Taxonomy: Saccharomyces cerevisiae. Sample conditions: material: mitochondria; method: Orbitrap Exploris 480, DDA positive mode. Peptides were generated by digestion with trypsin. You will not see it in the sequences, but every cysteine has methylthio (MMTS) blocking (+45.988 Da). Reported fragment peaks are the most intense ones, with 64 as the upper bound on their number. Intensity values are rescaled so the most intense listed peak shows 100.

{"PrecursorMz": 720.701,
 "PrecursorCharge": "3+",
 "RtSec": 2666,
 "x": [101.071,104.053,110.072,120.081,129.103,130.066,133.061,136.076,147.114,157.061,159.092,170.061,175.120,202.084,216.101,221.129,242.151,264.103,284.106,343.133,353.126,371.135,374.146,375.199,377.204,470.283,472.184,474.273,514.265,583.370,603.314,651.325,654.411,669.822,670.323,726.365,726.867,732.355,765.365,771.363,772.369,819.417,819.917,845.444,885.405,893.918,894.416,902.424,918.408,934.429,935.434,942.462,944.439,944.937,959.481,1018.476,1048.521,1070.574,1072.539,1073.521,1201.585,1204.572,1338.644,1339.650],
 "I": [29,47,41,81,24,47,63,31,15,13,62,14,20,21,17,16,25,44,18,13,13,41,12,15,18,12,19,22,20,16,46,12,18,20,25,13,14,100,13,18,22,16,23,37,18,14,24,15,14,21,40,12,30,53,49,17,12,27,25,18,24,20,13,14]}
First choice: KPMIIASSQGGMNIEEVAER - very high, 99%
Calculated monoisotopic mass: 2159.0715 Da | Explained intensity: 29% | Measured neutral mass: 2159.081 Da
Fragment annotation: imm(Q) = 101.071 | imm(M) = 104.053 | y1 = 175.120 | y3 = 375.199 | b4 = 470.283 | y4 = 474.273 | b5 = 583.370 | y5 = 603.314 | b6 = 654.411 | y6 = 732.355 | y7 = 845.444 | y8-17 = 942.462 | y8 = 959.481 | b11 = 1070.574 | y9-17 = 1073.521 | y11 = 1204.572